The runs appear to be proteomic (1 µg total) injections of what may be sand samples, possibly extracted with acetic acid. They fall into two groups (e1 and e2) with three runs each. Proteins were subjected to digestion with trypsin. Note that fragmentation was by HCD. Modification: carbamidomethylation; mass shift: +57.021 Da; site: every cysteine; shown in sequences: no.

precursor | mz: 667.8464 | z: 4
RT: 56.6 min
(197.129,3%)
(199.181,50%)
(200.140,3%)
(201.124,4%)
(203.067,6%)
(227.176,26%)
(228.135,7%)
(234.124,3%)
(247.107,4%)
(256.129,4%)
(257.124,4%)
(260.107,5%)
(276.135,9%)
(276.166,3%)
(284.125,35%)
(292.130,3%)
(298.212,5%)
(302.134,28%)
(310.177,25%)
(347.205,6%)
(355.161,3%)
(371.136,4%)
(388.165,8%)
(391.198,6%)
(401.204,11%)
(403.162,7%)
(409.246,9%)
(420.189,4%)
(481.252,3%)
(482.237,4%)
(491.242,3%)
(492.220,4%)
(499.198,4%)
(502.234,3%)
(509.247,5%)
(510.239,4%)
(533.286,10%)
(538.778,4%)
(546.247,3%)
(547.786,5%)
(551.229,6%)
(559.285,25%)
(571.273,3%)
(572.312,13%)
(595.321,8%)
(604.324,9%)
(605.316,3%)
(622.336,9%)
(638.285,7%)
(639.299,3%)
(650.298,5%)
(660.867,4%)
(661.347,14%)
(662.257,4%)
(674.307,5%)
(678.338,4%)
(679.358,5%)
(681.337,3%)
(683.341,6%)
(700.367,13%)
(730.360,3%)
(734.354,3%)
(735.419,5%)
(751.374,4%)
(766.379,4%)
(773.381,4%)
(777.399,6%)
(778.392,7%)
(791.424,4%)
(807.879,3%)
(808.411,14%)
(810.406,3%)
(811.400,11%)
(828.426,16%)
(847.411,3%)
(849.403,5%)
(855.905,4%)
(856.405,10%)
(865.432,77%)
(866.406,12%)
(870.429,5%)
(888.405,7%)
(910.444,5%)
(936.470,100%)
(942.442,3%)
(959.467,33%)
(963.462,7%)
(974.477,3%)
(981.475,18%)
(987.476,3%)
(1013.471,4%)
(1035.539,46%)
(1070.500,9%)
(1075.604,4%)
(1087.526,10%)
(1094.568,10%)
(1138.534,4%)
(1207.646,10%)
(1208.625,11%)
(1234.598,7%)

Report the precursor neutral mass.
Subtract 1.00728 from the m/z and multiply the result by 4: 2667.356 Da.

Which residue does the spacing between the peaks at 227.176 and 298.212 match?
The distance between the peaks is 71.036, which fits the residue mass of alanine (A), 71.037.

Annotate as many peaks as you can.
199.18 → a2
959.47 → y7
227.18 → b2
310.18 → y2
828.43 → y6
700.37 → y5
572.31 → y4
811.40 → y6-17
1087.53 → y8
1207.65 → b12
409.25 → y3
604.32 → b12^2
1070.50 → y8-17
595.32 → b12-18^2
388.17 → int QMQ
1234.60 → y9
551.23 → int MQQY
683.34 → y5-17
391.20 → int QYV
735.42 → b7
298.21 → b3
660.87 → b13^2
420.19 → int QQY
791.42 → b15^2
942.44 → y7-17

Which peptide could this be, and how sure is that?
* LLATQAHLGSTNLNFQMQQYVYK	0.99
Probable co-eluting peptide: DSVVAGFQWATR/2 at m/z 668.84, with b2 203.07, y2 276.17, b3 302.13, y3 347.21, b4 401.20, y4 533.29, y5 661.35, y6 808.41, y7 865.43, y8 936.47, y9 1035.54